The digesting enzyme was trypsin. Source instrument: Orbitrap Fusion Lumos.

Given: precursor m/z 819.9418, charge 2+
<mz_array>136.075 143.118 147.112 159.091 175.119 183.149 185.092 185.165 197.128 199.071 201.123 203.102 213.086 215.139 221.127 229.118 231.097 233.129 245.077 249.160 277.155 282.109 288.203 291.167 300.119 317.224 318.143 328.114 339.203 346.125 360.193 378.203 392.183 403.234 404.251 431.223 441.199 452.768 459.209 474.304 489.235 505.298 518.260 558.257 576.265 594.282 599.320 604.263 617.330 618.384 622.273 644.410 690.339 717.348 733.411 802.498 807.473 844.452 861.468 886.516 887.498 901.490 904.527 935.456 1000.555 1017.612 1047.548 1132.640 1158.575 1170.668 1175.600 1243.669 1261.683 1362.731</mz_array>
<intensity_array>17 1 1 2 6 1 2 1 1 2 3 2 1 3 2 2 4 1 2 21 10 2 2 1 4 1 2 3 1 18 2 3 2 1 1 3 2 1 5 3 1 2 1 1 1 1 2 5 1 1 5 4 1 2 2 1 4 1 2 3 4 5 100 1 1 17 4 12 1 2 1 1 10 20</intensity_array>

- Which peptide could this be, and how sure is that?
  YLTEDIPYGLSVIR 0.99

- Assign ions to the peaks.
  136.075 Y immonium | 175.119 y1 | 197.128 int LT-18 | 201.123 int LS | 203.102 int TE-28 | 213.086 int TE-18 | 215.139 int LT | 229.118 int DI | 231.097 int TE | 245.077 int ED | 249.160 a2 | 277.155 b2 | 288.203 y2 | 318.143 int PYG | 328.114 int TED-18 | 346.125 int TED | 360.193 b3-18 | 378.203 b3 | 452.768 y8^2 | 459.209 int LTED | 474.304 y4 | 489.235 b4-18 | 518.260 int PYGLS | 594.282 a5 | 604.263 b5-18 | 617.330 int PYGLSV | 622.273 b5 | 644.410 y6 | 717.348 b6-18 | 807.473 y7 | 886.516 y8-18 | 887.498 y8-17 | 904.527 y8 | 1017.612 y9 | 1132.640 y10 | 1243.669 y11-18 | 1261.683 y11 | 1362.731 y12